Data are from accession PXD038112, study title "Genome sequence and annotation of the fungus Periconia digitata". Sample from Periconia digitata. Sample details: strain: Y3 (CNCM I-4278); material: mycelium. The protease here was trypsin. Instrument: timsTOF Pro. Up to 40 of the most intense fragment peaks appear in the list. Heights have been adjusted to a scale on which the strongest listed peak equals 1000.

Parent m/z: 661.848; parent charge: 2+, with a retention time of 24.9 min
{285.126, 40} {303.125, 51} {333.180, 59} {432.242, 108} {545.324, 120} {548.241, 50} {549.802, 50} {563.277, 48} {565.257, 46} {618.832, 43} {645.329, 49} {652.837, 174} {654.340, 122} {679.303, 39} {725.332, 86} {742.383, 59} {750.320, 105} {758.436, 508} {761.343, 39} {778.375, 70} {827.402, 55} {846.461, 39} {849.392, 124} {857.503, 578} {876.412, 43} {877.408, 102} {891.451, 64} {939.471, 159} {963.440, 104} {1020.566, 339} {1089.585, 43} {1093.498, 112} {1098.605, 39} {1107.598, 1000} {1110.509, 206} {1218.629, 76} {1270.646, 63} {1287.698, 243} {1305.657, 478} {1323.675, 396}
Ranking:
  SQSYVNVIVADK (prob. 99%)
Molecular formula: C58H95N15O20; Bonds covered: 7 of 11; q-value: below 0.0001; Precursor neutral mass: 1321.681 Da; Order not fixed by the main ion series: S1-Q2, V9-K12
Matched peaks: 1107.598 y10 | 857.503 y8 | 758.436 y7 | 1020.566 y9 | 652.837 precursor-H2O²⁺ | 545.324 y5 | 432.242 y4 | 1218.629 y11-NH3 | 778.375 b7 | 891.451 b8 | 303.125 b3 | 565.257 b5 | 1089.585 y10-H2O | 761.343 b7-NH3 | 679.303 b6